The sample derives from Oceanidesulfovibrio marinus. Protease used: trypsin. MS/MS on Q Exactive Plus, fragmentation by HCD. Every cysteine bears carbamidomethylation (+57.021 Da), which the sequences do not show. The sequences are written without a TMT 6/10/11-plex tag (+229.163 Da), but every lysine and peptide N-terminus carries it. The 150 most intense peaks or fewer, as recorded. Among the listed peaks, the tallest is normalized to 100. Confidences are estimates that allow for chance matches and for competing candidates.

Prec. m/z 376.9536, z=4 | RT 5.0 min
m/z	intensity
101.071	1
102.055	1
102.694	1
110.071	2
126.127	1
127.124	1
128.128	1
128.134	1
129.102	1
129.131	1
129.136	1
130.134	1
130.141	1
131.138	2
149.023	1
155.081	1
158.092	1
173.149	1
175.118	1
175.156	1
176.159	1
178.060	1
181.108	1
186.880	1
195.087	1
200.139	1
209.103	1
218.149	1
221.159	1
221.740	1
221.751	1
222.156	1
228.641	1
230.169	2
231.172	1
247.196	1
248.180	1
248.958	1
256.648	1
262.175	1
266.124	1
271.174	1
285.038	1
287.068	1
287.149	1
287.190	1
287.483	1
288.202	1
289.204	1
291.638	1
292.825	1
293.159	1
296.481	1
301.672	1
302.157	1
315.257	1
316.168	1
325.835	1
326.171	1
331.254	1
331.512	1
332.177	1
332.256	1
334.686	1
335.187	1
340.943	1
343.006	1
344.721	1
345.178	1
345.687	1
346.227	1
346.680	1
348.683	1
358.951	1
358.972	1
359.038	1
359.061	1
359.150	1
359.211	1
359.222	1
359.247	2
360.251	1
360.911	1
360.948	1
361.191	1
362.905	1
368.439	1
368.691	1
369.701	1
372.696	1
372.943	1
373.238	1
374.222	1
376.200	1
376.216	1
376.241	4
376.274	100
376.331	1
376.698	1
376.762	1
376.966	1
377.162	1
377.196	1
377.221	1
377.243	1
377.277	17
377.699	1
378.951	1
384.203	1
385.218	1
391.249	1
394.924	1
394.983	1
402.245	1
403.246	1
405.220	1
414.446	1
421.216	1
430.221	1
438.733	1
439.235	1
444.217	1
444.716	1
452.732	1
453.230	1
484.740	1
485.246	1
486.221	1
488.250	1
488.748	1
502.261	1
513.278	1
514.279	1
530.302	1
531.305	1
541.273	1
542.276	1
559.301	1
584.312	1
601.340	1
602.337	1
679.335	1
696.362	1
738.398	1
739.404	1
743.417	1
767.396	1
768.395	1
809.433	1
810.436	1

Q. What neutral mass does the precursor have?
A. Neutral mass: 1503.785 Da; formula: (m/z − 1.00728) × 4.

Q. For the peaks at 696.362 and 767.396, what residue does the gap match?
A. The difference is 71.034, which corresponds to alanine (A), residue mass 71.037.

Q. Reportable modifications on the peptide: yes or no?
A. Modifications to report: none.

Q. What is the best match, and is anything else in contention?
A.
1. GSQGHAHAQNLR, probability 0.99

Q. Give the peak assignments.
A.
mz,ion
175.12,y1
288.20,y2
402.25,y3
530.30,y4
601.34,y5
738.40,y6
369.70,y6++
809.43,y7
405.22,y7++
316.17,y8+++
502.26,y9++
287.19,b1
374.22,b2
559.30,b4
696.36,b5
348.68,b5++
767.40,b6
384.20,b6++
452.73,b7++
302.16,b7+++
488.25,b8++
325.84,b8+++
158.09,y1-NH3
271.17,y2-NH3
385.22,y3-NH3
513.28,y4-NH3
584.31,y5-NH3
361.19,y6-NH3++
679.34,b5-NH3
444.22,b7-NH3++
346.23,a2
531.31,a4
739.40,a6
372.70,precursor-NH3++++
266.12,GHA internal
101.07,imm Q
110.07,imm H
230.17,whole tag
126.13,reporter ion
127.12,reporter ion
128.13,reporter ion
128.13,reporter ion
129.13,reporter ion
129.14,reporter ion
130.13,reporter ion
130.14,reporter ion
131.14,reporter ion
231.17,whole tag M+1
289.20,y2 M+1
372.94,precursor-NH3++++ M+1
403.25,y3 M+1
444.72,b7-NH3++ M+1
453.23,b7++ M+1
488.75,b8++ M+1
514.28,y4-NH3 M+1
602.34,y5 M+1
768.40,b6 M+1
810.44,y7 M+1

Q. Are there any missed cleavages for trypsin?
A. No.

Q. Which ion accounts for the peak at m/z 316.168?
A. The m/z 316.168 peak is y8+++, meaning the last 8 residues (HAHAQNLR), charge 3+.

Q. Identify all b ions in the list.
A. b1, b2, b4, b5, b6, b7 and b8.